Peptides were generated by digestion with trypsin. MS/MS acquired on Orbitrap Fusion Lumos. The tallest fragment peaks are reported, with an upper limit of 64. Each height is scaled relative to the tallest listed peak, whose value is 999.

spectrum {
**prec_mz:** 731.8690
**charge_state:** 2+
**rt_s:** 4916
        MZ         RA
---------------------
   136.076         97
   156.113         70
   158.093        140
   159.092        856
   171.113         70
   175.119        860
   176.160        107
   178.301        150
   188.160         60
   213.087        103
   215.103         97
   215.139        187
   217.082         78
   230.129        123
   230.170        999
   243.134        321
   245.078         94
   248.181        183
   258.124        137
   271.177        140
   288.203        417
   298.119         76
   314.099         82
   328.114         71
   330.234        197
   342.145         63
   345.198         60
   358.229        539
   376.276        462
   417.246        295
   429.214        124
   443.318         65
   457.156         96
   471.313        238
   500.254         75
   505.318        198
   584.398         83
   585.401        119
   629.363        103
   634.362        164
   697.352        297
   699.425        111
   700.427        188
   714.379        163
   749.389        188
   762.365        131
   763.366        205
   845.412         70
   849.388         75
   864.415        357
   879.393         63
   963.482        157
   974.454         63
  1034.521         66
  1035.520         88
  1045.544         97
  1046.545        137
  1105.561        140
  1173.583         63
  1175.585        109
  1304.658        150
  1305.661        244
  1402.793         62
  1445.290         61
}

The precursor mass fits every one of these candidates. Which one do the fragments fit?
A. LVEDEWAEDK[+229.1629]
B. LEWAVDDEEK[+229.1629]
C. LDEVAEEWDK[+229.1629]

Result: B, LEWAVDDEEK[+229.1629]. Matched b and y ions stand at 1 for A, 10 for B and 2 for C.

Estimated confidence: 99%
Fragment assignments:
  159.092 immonium W
  215.139 a2
  230.170 intact tag
  243.134 b2
  376.276 y1
  429.214 b3
  500.254 b4
  505.318 y2
  634.362 y3
  749.389 y4
  864.415 y5
  963.482 y6
  1034.521 y7